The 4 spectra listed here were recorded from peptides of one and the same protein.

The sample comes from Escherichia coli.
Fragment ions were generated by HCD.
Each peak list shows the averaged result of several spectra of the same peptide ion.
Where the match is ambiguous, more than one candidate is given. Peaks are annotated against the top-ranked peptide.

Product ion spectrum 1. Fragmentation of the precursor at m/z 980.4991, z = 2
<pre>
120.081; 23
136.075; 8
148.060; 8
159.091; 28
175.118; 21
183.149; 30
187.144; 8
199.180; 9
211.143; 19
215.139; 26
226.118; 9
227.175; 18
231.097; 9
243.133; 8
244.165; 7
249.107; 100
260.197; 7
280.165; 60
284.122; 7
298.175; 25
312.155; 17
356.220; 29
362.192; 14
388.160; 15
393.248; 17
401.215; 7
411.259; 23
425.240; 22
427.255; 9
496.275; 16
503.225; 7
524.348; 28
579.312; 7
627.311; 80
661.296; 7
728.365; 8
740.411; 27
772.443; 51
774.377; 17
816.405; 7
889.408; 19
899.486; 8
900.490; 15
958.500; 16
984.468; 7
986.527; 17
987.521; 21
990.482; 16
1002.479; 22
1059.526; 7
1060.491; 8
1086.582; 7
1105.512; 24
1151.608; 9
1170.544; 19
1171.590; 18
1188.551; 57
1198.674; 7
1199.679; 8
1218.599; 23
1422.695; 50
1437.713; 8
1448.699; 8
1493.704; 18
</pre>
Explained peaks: y2 = 249.107, internal-PLS-H2O = 280.165, b11 = 1188.551, y7 = 772.443, Imm-W = 159.091, internal-PLSLI = 524.348, internal-PLS = 298.175, internal-PLSL = 411.259, b9 = 1002.479, b11-H2O = 1170.544, b8 = 889.408, b7 = 774.377, y9 = 958.500, y3 = 362.192, y2-H2O = 231.097, y1 = 148.060, internal-GEP = 284.122, b4 = 503.225, b6 = 661.296, b9-H2O = 984.468
Putative peptide: WTSQSALDLGEPLSLITE (secure)

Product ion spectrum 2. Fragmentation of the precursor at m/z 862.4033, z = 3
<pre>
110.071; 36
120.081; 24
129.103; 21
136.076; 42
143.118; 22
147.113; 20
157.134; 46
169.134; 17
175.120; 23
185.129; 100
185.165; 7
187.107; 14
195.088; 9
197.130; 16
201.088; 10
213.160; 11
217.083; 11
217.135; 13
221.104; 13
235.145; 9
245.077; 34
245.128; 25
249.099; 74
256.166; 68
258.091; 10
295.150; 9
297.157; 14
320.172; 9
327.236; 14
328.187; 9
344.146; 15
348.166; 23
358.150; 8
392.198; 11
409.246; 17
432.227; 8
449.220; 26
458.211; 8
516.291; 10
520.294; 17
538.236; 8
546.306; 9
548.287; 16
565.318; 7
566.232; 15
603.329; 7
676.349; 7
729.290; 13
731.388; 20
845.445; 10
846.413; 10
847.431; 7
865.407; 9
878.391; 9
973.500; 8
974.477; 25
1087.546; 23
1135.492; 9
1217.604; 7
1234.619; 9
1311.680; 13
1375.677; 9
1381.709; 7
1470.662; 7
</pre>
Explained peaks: b2 = 185.129, b3 = 256.166, a2 = 157.134, Imm-Y = 136.076, Imm-H = 110.071, y10 = 974.477, y11 = 1087.546, y1-H2O = 129.103, y7 = 731.388, y1 = 147.113, y3 = 409.246, y8 = 846.413, b11 = 1135.492, y4 = 546.306, b9 = 878.391, internal-GHY = 358.150, internal-PC(cam)VT = 458.211, y5 = 603.329, y13 2+ = 676.349
Putative peptide: IAAVAEDGEPC(cam)VTYIGADGAGHYVK with a sodium ion in place of a proton (+21.982 Da) (unlocalised) (secure)

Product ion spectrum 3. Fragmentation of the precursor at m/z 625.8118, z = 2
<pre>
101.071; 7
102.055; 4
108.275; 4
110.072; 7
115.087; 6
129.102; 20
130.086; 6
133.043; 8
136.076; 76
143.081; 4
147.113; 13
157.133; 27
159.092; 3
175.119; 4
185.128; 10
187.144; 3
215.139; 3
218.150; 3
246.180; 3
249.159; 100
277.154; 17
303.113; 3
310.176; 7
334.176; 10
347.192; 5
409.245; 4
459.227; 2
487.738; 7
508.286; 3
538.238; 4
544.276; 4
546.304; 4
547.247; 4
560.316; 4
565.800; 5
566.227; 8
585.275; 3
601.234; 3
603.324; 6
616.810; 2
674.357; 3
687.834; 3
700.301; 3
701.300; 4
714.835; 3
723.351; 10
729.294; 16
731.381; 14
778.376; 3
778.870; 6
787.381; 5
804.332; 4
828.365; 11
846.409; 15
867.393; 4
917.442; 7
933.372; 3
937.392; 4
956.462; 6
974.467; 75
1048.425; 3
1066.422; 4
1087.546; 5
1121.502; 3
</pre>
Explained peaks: a2 = 249.159, Imm-Y = 136.076, y10 = 974.467, y1-H2O = 129.102, b2 = 277.154, y8 = 846.409, y7 = 731.381, y1 = 147.113, b3 = 334.176, Imm-H = 110.072, y9 = 917.442, y10 2+ = 487.738, y1-NH3 = 130.086, y5 = 603.324, y10-H2O = 956.462, y11 = 1087.546, y3 = 409.245, y11 2+ = 544.276, y4 = 546.304, y2 = 246.180, y6 = 674.357, prec-H2O 2+ = 616.810, y9 2+ = 459.227
Putative peptide: YIGADGAGHYVK (secure)

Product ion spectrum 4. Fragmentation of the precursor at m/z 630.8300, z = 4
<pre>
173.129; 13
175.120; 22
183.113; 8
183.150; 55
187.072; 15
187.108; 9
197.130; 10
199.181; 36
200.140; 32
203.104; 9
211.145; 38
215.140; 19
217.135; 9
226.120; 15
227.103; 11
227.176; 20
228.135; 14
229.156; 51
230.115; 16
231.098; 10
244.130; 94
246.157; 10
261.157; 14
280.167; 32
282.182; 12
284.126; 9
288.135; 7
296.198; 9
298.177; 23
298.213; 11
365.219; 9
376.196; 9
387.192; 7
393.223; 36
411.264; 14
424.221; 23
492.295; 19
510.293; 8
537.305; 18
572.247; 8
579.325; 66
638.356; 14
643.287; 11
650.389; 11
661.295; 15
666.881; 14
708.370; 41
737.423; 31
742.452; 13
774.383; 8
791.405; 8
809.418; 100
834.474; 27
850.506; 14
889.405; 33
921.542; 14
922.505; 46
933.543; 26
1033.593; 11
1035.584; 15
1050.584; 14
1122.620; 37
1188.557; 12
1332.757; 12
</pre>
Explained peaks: y7 = 809.418, y5 = 579.325, y8 = 922.505, y6 = 708.370, y10 = 1122.620, y3 = 393.223, b8 = 889.405, internal-PLS-H2O = 280.167, internal-PLS = 298.177, y1 = 175.120, y4 = 492.295, y9 = 1035.584, b6 = 661.295, internal-PLSL = 411.264, y12 2+ = 666.881, y12 = 1332.757, b11 = 1188.557, b6-H2O = 643.287, y2 = 246.157, internal-GEP = 284.126, y3-NH3 = 376.196, b5-H2O = 572.247, b7 = 774.383, y7-H2O = 791.405, internal-SALD = 387.192, b2 = 288.135
Putative peptide: WTSQSALDLGEPLSLITESVFAR (secure)

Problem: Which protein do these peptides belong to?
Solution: 6-phosphogluconate dehydrogenase, decarboxylating (gnd, P00350).

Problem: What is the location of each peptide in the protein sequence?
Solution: IAAVAEDGEPCVTYIGADGAGHYVK (159-183), YIGADGAGHYVK (172-183), WTSQSALDLGEPLSLITE (265-282), WTSQSALDLGEPLSLITESVFAR (265-287).

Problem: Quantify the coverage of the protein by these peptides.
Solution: Residues covered: 48; residues in the protein: 468; coverage: 10%.